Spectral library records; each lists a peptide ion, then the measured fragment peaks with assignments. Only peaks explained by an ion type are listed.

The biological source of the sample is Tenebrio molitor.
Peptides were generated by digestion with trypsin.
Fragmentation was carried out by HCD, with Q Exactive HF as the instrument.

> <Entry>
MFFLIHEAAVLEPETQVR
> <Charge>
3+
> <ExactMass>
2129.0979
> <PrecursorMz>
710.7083
mass 110.072, intensity 19, annotation immonium H
mass 120.081, intensity 61, annotation immonium F
mass 175.119, intensity 26, annotation y1+
mass 251.124, intensity 13, annotation a2+
mass 365.199, intensity 27, annotation y6++
mass 503.296, intensity 20, annotation y4+
mass 632.337, intensity 15, annotation y5+
mass 712.369, intensity 7, annotation y6-NH3+
mass 729.387, intensity 100, annotation y6+
mass 789.414, intensity 7, annotation b6+
mass 840.420, intensity 8, annotation y7-H2O+
mass 858.434, intensity 22, annotation y7+
mass 918.449, intensity 11, annotation b7+
mass 971.517, intensity 12, annotation y8+
mass 989.492, intensity 13, annotation b8+
mass 1060.530, intensity 34, annotation b9+
mass 1159.597, intensity 20, annotation b10+
END
Posterior probability: 0.99

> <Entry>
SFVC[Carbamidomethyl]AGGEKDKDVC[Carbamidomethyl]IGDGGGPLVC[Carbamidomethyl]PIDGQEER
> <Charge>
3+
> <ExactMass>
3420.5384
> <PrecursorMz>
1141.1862
mass 133.043, intensity 10, annotation immonium C(cam)
mass 175.119, intensity 17, annotation y1+
mass 183.149, intensity 7, annotation int PL-CO
mass 207.113, intensity 21, annotation a2+
mass 211.144, intensity 9, annotation int PL
mass 235.107, intensity 39, annotation b2+
mass 260.106, intensity 7, annotation int VC[Carbamidomethyl]
mass 304.162, intensity 13, annotation y2+
mass 334.176, intensity 14, annotation b3+
mass 552.244, intensity 8, annotation y9++
mass 618.284, intensity 61, annotation y5+
mass 647.795, intensity 7, annotation b12++
mass 706.843, intensity 7, annotation y12++
mass 733.318, intensity 21, annotation y6+
mass 833.886, intensity 7, annotation b15++
mass 919.899, intensity 10, annotation b17++
mass 926.427, intensity 6, annotation y8-NH3+
mass 943.450, intensity 90, annotation y8+
mass 1051.460, intensity 6, annotation b10+
mass 1085.463, intensity 8, annotation y9-H2O+
mass 1086.457, intensity 13, annotation y9-NH3+
mass 1103.481, intensity 100, annotation y9+
mass 1110.503, intensity 9, annotation b22++
mass 1160.035, intensity 7, annotation b23++
mass 1202.544, intensity 26, annotation y10+
mass 1294.572, intensity 8, annotation b12+
mass 1315.634, intensity 7, annotation y11+
mass 1393.627, intensity 9, annotation b13+
mass 1394.650, intensity 7, annotation y12-H2O+
mass 1412.688, intensity 21, annotation y12+
mass 1469.695, intensity 9, annotation y13+
mass 1583.734, intensity 21, annotation y15+
mass 1755.790, intensity 18, annotation y17+
END
Posterior probability: 0.99

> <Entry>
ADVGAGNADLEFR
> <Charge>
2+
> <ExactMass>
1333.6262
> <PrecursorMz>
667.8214
mass 120.081, intensity 21, annotation immonium F
mass 129.066, intensity 10, annotation int GA
mass 129.102, intensity 36, annotation int VG-CO
mass 157.097, intensity 16, annotation int VG
mass 159.076, intensity 10, annotation a2+
mass 175.119, intensity 34, annotation y1+
mass 187.071, intensity 22, annotation b2+
mass 228.135, intensity 8, annotation int VGA
mass 258.145, intensity 6, annotation a3+
mass 272.124, intensity 10, annotation int DVG
mass 286.138, intensity 7, annotation b3+
mass 322.187, intensity 37, annotation y2+
mass 343.161, intensity 17, annotation b4+
mass 386.203, intensity 8, annotation a5+
mass 414.199, intensity 7, annotation b5+
mass 451.230, intensity 13, annotation y3+
mass 564.315, intensity 43, annotation y4+
mass 679.342, intensity 34, annotation y5+
mass 750.379, intensity 32, annotation y6+
mass 864.420, intensity 25, annotation y7+
mass 904.417, intensity 9, annotation y8-NH3+
mass 921.443, intensity 95, annotation y8+
mass 992.477, intensity 43, annotation y9+
mass 1032.479, intensity 8, annotation y10-NH3+
mass 1049.502, intensity 100, annotation y10+
mass 1148.568, intensity 8, annotation y11+
END
Posterior probability: 0.99